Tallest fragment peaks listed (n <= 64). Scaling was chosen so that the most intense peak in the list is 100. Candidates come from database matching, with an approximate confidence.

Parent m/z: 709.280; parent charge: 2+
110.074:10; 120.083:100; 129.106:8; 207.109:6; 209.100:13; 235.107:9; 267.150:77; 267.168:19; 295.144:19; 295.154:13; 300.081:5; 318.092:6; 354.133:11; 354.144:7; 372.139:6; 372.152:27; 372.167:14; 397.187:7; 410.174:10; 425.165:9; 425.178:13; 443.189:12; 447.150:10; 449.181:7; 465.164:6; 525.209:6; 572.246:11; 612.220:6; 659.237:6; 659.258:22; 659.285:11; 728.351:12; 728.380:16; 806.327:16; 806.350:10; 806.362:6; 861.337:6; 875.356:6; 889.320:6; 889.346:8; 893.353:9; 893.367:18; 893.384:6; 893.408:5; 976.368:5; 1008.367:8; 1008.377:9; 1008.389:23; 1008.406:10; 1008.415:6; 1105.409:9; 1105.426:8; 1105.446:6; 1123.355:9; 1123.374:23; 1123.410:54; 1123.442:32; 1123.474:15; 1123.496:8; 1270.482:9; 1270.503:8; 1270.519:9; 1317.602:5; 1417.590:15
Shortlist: {"FFDDSFSEAHSE": "99%"}
Bond coverage: 9 of 11
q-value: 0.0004
Residues the ladder does not order: S7-E8, H10-S11
Fragment assignments:
110.074,immonium H
120.083,immonium F
235.107,internal-SF
267.150,a2
295.144,b2
300.081,internal-DDS-H2O
318.092,internal-DDS
354.144,y3-H2O
372.152,y3
410.174,b3
425.178,y4-H2O
443.189,y4
465.164,internal-FDDS
612.220,b5
659.258,y6
806.327,y7
875.356,y8-H2O
893.367,y8
1008.389,y9
1105.409,y10-H2O
1123.410,y10
1270.482,y11
1270.503,b11

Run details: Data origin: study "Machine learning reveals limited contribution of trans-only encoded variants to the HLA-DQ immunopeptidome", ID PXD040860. The biological material was derived from Homo sapiens. Recorded for this sample: run type: fraction series; strain: IHW09090; material: HLA-homozygous B lymphoblastoid cells; medium: RPMI with 15% fetal bovine serum and sodium pyruvate; extract: HLA-DQ-bound peptides (SPVL3 antibody affinity eluate); fraction: RP-HPLC fraction 20. The peptides were not produced by a protease digestion step. MS instrument: TripleTOF 5600.